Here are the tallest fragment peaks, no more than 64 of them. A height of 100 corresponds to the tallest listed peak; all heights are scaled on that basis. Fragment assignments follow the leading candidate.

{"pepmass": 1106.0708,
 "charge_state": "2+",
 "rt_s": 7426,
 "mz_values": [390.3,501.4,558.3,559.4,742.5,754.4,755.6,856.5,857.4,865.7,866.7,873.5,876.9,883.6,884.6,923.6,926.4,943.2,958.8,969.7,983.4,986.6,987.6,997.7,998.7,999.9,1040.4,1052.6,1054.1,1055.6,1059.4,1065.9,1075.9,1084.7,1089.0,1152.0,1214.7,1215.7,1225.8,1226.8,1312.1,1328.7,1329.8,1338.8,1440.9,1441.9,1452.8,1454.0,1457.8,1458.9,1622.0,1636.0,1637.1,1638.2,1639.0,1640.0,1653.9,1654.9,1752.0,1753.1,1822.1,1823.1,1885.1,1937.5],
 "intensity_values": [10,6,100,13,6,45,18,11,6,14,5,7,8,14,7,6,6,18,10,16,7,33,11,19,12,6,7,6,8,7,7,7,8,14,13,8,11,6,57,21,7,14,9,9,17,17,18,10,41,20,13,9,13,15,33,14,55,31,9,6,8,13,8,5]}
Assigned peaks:
y3 390.3
y5 558.3
y7 754.4
y8 883.6
y9 997.7
y11 1225.8
y12 1338.8
y13 1452.8
y15 1639.0
y16 1752.0
y16++ 876.9
y17++ 926.4
y18++ 983.4
b8 873.5
b9 986.6
b11 1214.7
b12 1328.7
b13 1457.8
b15 1653.9
b17 1822.1
y15-NH3 1622.0
b7-NH3 742.5
b8-NH3 856.5
b9-NH3 969.7
b10-NH3 1084.7
b15-H2O 1636.0
a9 958.8
y5 isotope 559.4
b8-NH3 isotope 857.4
y8 isotope 884.6
b9 isotope 987.6
y9 isotope 998.7
b11 isotope 1215.7
y11 isotope 1226.8
b12 isotope 1329.8
y13 isotope 1454.0
b13 isotope 1458.9
y15 isotope 1640.0
b15 isotope 1654.9
y16 isotope 1753.1
Peptide matches:
* VFNVLGENIDLNEPVPAD[Carbamidomethyl]AK (confidence 65%)
* VFNVLGENIDLNEPVPADAK[Carbamidomethyl] (confidence 5%)

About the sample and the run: Material from Bacillus subtilis subsp. subtilis str. 168 was analysed. Recorded for this sample: strain: 168 trp+; material: cells; extract: trypsin digest; method: LTQ Orbitrap Elite, CID. The proteins had been digested by trypsin. Precursors were fragmented using CID. Fragment tolerance: 0.5 m/z.